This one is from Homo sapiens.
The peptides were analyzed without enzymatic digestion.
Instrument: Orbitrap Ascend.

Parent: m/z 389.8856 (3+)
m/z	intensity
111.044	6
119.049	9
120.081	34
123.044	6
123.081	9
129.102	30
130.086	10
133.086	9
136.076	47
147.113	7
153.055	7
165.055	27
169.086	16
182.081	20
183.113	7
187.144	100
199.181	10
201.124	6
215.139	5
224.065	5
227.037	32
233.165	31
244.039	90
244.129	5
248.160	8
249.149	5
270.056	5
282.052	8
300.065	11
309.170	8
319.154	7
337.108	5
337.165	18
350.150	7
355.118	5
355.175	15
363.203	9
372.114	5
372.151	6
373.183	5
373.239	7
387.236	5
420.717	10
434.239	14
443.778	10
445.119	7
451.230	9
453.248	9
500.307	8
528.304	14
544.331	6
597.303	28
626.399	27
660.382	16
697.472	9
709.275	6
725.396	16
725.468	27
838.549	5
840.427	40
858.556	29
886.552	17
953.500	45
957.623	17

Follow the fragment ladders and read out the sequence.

Converting the precursor at m/z 389.8856 (3+) to neutral mass gives 1166.635 Da.

The y ladder begins at 19.018 (water plus a proton) and is read from the C-terminus:
y1 147.113: +128.095 = K
y2 248.160: +101.047 = T
y3 434.239: +186.079 = W
y4 597.303: +163.064 = Y
y5 725.396: +128.093 = K
y6 840.427: +115.031 = D
Delta mass, final y ion to intact peptide (MH+): 327.22 = an unresolved gap

Combined: [327.22]DKYWTK. These steps give only the mass of each gap.

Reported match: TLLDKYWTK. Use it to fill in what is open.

Gap 327.22 -> TLL (327.216)
Total: 1166.634 Da calculated, 1166.635 Da from the precursor.

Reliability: firm, 99%
Labelled peaks:
129.102	y_1-18
130.086	y_1-17
136.076	immonium Y
147.113	y_1
187.144	a_2
215.139	b_2
248.160	y_2
363.203	y_5^2
420.717	y_6^2
434.239	y_3
597.303	y_4
725.396	y_5
840.427	y_6